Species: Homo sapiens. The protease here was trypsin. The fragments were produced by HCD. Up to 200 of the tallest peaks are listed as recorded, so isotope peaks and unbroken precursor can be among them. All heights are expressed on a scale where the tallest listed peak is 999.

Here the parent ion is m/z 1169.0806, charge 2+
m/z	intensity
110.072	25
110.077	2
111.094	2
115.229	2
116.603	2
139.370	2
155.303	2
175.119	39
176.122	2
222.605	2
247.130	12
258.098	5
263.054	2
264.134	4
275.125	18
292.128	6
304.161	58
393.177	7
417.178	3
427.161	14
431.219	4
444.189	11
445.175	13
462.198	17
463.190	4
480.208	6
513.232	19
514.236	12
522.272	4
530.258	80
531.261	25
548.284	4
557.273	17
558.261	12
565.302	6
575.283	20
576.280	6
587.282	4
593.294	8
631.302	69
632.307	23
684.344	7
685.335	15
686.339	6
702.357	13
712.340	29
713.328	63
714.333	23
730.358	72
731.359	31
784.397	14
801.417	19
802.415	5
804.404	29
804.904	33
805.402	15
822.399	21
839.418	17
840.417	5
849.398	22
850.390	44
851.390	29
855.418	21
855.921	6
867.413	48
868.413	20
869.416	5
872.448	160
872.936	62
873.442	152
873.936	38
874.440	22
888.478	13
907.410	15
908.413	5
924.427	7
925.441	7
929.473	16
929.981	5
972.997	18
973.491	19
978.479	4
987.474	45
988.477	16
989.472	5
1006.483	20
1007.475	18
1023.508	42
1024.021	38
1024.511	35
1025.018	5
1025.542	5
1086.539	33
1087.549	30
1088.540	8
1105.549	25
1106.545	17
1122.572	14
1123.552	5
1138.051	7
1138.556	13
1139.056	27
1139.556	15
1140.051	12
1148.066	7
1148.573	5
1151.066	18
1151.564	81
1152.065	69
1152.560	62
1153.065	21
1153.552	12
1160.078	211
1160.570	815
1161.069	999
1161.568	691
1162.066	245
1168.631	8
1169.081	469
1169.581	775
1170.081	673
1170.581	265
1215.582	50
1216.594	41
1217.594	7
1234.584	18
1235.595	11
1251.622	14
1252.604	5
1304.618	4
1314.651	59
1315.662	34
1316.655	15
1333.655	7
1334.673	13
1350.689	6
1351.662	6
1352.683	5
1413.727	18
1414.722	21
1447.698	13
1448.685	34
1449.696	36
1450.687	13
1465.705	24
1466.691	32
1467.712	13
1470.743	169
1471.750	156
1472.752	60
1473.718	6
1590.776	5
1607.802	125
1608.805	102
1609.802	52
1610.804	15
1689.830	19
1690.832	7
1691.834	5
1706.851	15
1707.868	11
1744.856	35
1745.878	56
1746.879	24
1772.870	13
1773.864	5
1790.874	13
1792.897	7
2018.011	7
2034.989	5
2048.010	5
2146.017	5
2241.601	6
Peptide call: QYTSIHHGVVEVDAAVTPEER
P(correct): 0.99
Competing matches: none in contention
Elemental formula: C101H157N29O35
Calculated monoisotopic mass: 2336.1397 Da
Source protein: Amyloid-beta precursor protein (APP, P05067)
Neutral mass: 2336.147 Da
Labelled peaks: 175.119 (y1 +R), 304.161 (y2 +E), 530.258 (y4 +PE), 631.302 (y5 +T), 801.417 (y7 +AV), 872.448 (y8 +A), 987.474 (y9 +D), 1086.539 (y10 +V), 1215.582 (y11 +E), 1314.651 (y12 +V), 1413.727 (y13 +V), 1470.743 (y14 +G), 1744.856 (y16 +HH), 872.936 (y16(2+)), 929.473 (y17(2+) +I), 972.997 (y18(2+) +S), 292.128 (b2 +QY), 393.177 (b3 +T), 480.208 (b4 +S), 593.294 (b5 +I), 730.358 (b6 +H), 867.413 (b7 +H), 924.427 (b8 +G), 1023.508 (b9 +V), 1122.572 (b10 +V), 1251.622 (b11 +E), 1350.689 (b12 +V), 1465.705 (b13 +D), 1607.802 (b15 +AA), 804.404 (b15(2+)), 1706.851 (b16 +V), 513.232 (y4-NH3), 784.397 (y7-NH3), 855.418 (y8-NH3), 462.198 (b4-H2O), 463.190 (b4-NH3), 575.283 (b5-H2O), 712.340 (b6-H2O), 713.328 (b6-NH3), 849.398 (b7-H2O), 850.390 (b7-NH3), 907.410 (b8-NH3), 1006.483 (b9-NH3), 1105.549 (b10-NH3), 1234.584 (b11-NH3), 1333.655 (b12-NH3), 1447.698 (b13-H2O), 1448.685 (b13-NH3), 1590.776 (b15-NH3), 1689.830 (b16-NH3), 1790.874 (b17-NH3), 2146.017 (b20-NH3), 264.134 (a2), 565.302 (a5), 702.357 (a6), 839.418 (a7), 1160.078 (precursor-H2O(2+)), 1160.570 (precursor-NH3(2+)), 1169.081 (precursor(2+)), 247.130 (internal HH-CO), 275.125 (internal HH), 431.219 (internal HHGV), 110.072 (immonium H), 176.122 (y1 13C), 514.236 (y4-NH3 13C), 531.261 (y4 13C), 632.307 (y5 13C), 714.333 (b6-NH3 13C), 731.359 (b6 13C), 802.415 (y7 13C), 804.904 (b15(2+) 13C), 805.402 (b15(2+) 13C2), 840.417 (a7 13C), 851.390 (b7-NH3 13C), 868.413 (b7 13C), 869.416 (b7 13C2), 908.413 (b8-NH3 13C), 929.981 (y17(2+) 13C), 973.491 (y18(2+) 13C), 988.477 (y9 13C), 989.472 (y9 13C2), 1024.511 (b9 13C), 1087.549 (y10 13C), 1106.545 (b10-NH3 13C), 1161.069 (precursor-NH3(2+) 13C), 1161.568 (precursor-NH3(2+) 13C2), 1162.066 (precursor-NH3(2+) 13C3), 1169.581 (precursor(2+) 13C), 1170.081 (precursor(2+) 13C2), 1170.581 (precursor(2+) 13C3), 1216.594 (y11 13C), 1217.594 (y11 13C2), 1235.595 (b11-NH3 13C), 1315.662 (y12 13C), 1316.655 (y12 13C2), 1414.722 (y13 13C), 1449.696 (b13-NH3 13C), 1450.687 (b13-NH3 13C2), 1471.750 (y14 13C), 1472.752 (y14 13C2), 1608.805 (b15 13C), 1609.802 (b15 13C2), 1610.804 (b15 13C3), 1690.832 (b16-NH3 13C), 1691.834 (b16-NH3 13C2), 1707.868 (b16 13C)